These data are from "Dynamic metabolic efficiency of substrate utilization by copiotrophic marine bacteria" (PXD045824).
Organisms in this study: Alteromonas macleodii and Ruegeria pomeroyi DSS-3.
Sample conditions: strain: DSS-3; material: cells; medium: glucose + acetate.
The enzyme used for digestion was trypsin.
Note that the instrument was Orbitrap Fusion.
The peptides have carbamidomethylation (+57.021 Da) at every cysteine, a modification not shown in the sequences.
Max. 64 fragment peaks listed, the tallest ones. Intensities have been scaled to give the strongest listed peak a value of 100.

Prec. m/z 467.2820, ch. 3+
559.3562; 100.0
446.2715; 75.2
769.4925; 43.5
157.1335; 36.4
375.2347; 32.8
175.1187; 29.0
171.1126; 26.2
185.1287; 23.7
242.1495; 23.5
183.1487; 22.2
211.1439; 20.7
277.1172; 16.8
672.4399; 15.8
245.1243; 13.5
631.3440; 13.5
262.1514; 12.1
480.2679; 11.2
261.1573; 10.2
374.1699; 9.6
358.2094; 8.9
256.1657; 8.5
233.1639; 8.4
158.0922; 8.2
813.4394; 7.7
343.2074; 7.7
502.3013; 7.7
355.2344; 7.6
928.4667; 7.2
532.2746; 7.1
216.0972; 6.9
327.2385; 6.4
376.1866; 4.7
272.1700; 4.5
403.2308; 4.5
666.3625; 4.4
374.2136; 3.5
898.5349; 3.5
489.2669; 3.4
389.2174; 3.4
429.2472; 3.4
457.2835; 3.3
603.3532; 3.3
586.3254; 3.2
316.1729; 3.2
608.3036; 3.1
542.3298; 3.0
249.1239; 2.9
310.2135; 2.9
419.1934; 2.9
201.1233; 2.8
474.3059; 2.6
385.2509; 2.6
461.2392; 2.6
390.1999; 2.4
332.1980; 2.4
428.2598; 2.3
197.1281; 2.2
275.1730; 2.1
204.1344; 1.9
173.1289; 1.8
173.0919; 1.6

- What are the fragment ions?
  y1+ +R = 175.12, y2+ +S = 262.15, y3+ +L = 375.23, y4+ +A = 446.27, y5+ +L = 559.36, y6+ +L = 672.44, y7+ +P = 769.49, y7++ = 385.25, y8+ +E = 898.53, b2+ +VA = 171.11, b3+ +A = 242.15, b4+ +L = 355.23, b5+ +F = 502.30, b6+ +E = 631.34, y1-NH3+ = 158.09, y2-NH3+ = 245.12, y3-NH3+ = 358.21, y4-H2O+ = 428.26, y4-NH3+ = 429.25, y5-NH3+ = 542.33, a4+ = 327.24, a5+ = 474.31, a6+ = 603.35, internal AL-CO = 157.13, internal LS-CO = 173.13, internal PL-CO = 183.15, internal AL = 185.13, internal LS = 201.12, internal PL = 211.14, internal LF-CO = 233.16, internal FE-CO = 249.12, internal AAL = 256.17, internal LF = 261.16, internal FE = 277.12, internal ALF = 332.20, internal FEP = 374.17, internal LFE = 390.20, internal AALF = 403.23, internal ALFE = 461.24

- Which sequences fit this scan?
  1) VAALFEPLLALSR (confidence 99%)